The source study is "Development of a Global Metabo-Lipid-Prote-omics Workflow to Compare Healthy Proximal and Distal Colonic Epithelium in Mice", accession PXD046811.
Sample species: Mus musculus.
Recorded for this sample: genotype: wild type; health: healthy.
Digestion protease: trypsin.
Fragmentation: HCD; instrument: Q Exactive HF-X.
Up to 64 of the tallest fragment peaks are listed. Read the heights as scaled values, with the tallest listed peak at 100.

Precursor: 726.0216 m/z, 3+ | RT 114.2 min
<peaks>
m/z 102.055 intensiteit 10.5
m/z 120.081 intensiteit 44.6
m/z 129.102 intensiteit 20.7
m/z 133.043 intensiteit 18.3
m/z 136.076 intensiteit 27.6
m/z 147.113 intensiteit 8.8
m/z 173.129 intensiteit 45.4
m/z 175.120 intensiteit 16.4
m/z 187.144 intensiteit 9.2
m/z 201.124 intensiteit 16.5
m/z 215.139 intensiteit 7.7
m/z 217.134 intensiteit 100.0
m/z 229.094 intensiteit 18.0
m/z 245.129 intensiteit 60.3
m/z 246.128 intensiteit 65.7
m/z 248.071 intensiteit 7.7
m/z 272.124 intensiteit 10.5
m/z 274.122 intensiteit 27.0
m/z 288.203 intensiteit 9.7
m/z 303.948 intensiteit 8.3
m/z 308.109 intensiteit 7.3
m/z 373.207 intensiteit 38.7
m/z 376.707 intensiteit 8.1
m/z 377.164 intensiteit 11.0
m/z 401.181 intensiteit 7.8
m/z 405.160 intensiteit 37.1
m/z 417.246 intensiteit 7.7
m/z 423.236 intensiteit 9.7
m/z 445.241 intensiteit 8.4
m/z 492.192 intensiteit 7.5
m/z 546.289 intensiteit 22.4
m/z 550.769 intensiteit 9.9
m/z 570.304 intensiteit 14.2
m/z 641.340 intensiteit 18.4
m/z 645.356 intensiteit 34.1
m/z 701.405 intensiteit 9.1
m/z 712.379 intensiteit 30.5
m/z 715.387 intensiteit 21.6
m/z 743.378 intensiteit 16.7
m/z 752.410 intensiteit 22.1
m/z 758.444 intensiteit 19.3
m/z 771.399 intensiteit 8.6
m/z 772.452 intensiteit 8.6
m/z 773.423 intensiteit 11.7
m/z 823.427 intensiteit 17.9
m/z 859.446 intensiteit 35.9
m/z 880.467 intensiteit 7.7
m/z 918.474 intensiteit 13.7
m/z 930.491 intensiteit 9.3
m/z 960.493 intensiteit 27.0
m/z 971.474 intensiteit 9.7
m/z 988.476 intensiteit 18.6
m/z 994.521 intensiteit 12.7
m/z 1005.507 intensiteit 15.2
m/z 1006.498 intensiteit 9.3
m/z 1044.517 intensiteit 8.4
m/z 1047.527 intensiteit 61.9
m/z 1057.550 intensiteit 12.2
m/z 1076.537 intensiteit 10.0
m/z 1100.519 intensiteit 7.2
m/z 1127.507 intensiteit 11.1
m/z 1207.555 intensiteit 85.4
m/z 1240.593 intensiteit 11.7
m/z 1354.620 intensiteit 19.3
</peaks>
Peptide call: SIEDRIQEEASC[Carbamidomethyl]LVEELR (prob. 99%)
Modified residues: carbamidomethylation on C12
Explained intensity: 23%
Backbone bonds with an ion: 11 of 17
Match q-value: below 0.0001
Protein: Cytochrome P450 2C55 (Cyp2c55, Q9D816)
Organism: Mus musculus
Measured neutral mass: 2175.043 Da
Ion assignments:
immonium E 102.055
immonium C(cam) 133.043
a(2) 173.129
y(1) 175.120
b(2) 201.124
y(2) 288.203
int. EDR 401.181
y(3) 417.246
y(4) 546.289
b(9)²⁺ 550.769
y(5) 645.356
y(6) 758.444
y(7) 918.474
b(8) 971.474
y(16)²⁺ 988.476
y(8) 1005.507
y(9) 1076.537
b(9) 1100.519
b(11)-H2O 1240.593